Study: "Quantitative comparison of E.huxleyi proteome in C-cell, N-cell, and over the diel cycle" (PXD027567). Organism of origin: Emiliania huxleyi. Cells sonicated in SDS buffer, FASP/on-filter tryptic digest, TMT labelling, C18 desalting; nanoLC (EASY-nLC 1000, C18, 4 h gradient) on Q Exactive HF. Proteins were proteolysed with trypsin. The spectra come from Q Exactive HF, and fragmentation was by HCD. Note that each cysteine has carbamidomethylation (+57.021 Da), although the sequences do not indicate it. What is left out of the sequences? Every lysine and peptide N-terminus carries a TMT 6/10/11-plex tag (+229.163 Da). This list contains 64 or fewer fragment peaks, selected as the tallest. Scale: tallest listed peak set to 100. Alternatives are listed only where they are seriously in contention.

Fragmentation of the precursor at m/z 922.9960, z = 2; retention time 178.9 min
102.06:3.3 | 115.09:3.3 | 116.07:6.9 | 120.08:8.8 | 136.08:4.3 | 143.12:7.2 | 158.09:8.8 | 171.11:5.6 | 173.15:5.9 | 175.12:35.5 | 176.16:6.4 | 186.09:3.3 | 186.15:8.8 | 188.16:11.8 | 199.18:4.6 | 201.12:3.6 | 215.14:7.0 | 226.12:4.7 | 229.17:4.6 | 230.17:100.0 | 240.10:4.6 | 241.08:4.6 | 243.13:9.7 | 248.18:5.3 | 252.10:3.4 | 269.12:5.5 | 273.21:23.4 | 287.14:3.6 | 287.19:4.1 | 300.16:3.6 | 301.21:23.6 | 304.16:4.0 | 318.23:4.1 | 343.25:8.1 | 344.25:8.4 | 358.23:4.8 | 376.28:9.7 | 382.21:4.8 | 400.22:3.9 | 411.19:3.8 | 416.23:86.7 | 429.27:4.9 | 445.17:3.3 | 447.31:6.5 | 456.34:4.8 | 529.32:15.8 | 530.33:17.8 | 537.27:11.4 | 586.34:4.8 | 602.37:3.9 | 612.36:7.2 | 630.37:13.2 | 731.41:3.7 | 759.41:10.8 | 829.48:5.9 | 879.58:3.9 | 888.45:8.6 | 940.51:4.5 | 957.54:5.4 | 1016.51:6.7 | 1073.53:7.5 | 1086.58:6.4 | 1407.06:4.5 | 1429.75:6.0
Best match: ADLTEEQGLELLER, confident, 99%
PTMs: only the fixed ones
Elemental formula: C76[13C]4H134N19[15N]O29
Calculated monoisotopic mass: 1843.9730 Da
Mass error: +2.4 ppm
Source protein: Proteasome subunit beta (EMIHUDRAFT_361941, R1FWA3)
Protein positions: 148-161
Organism: Emiliania huxleyi
Observed mass: 1843.977 Da
Residues the ladder does not order: L9-E10
Labelled peaks:
102.06:3.3 "Imm-E" | 115.09:3.3 "unknown" | 116.07:6.9 "unknown" | 120.08:8.8 "unknown" | 136.08:4.3 "unknown" | 143.12:7.2 "GL-28 internal" | 158.09:8.8 "y1-17" | 171.11:5.6 "GL internal" | 173.15:5.9 "unknown" | 175.12:35.5 "y1" | 176.16:6.4 "unknown" | 186.09:3.3 "QG internal" | 186.15:8.8 "unknown" | 188.16:11.8 "unknown" | 199.18:4.6 "unknown" | 201.12:3.6 "unknown" | 215.14:7.0 "LT internal" | 226.12:4.7 "unknown" | 229.17:4.6 "unknown" | 230.17:100.0 "tag ion" | 240.10:4.6 "unknown" | 241.08:4.6 "unknown" | 243.13:9.7 "LE internal" | 248.18:5.3 "unknown" | 252.10:3.4 "unknown" | 269.12:5.5 "unknown" | 273.21:23.4 "a1" | 287.14:3.6 "y2-17" | 287.19:4.1 "unknown" | 300.16:3.6 "GLE internal" | 301.21:23.6 "b1" | 304.16:4.0 "y2" | 318.23:4.1 "unknown" | 343.25:8.1 "unknown" | 344.25:8.4 "unknown" | 358.23:4.8 "unknown" | 376.28:9.7 "unknown" | 382.21:4.8 "unknown" | 400.22:3.9 "y3-17" | 411.19:3.8 "unknown" | 416.23:86.7 "b2" | 429.27:4.9 "unknown" | 445.17:3.3 "unknown" | 447.31:6.5 "unknown" | 456.34:4.8 "unknown" | 529.32:15.8 "b3" | 530.33:17.8 "y4" | 537.27:11.4 "unknown" | 586.34:4.8 "unknown" | 602.37:3.9 "a4" | 612.36:7.2 "b4-18" | 630.37:13.2 "b4" | 731.41:3.7 "a5" | 759.41:10.8 "b5" | 829.48:5.9 "y7" | 879.58:3.9 "unknown" | 888.45:8.6 "b6" | 940.51:4.5 "y8-17" | 957.54:5.4 "y8" | 1016.51:6.7 "b7" | 1073.53:7.5 "b8" | 1086.58:6.4 "y9" | 1407.06:4.5 "unknown" | 1429.75:6.0 "y12"